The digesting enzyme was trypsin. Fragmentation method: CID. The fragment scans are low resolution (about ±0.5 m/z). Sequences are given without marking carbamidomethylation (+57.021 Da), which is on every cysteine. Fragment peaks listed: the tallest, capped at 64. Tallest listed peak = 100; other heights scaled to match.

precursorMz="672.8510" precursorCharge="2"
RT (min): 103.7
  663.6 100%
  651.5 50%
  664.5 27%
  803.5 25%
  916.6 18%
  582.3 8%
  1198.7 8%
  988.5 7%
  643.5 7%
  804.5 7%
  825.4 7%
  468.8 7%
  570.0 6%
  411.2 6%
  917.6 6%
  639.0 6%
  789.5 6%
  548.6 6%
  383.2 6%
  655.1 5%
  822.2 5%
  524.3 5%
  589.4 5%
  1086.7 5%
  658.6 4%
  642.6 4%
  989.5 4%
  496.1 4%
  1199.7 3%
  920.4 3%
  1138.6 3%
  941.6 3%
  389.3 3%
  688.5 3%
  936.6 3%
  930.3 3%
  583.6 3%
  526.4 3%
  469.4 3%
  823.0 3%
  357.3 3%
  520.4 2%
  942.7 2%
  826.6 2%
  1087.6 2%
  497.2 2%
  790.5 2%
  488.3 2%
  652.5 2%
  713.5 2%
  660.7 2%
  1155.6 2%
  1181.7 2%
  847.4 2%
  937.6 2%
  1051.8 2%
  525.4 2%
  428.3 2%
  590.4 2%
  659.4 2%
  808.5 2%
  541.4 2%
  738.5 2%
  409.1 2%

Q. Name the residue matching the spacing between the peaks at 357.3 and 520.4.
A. Spacing 163.1 -> tyrosine (Y), residue mass 163.1.

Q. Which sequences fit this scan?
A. [Carbamyl]-YSDFIRYPIK (confidence 90%)

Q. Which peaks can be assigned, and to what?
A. 357.3 -> y3 | 520.4 -> y4 | 789.5 -> y6 | 936.6 -> y7 | 1138.6 -> y9 | 825.4 -> b6 | 988.5 -> b7 | 1198.7 -> b9 | 651.5 -> b5-18 | 663.6 -> precursor-18(2+) | 652.5 -> b5-18+i | 790.5 -> y6+i | 826.6 -> b6+i | 937.6 -> y7+i | 989.5 -> b7+i | 1199.7 -> b9+i

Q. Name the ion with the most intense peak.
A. m/z: 663.6 | Ion: precursor-18(2+) | Description: the whole peptide after loss of water

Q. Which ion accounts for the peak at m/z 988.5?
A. What appears at m/z 988.5 is b7, namely the first 7 residues (YSDFIRY), charge 1+.

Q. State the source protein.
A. Chaperone protein HtpG (htpG, P46208), residues 198 to 207.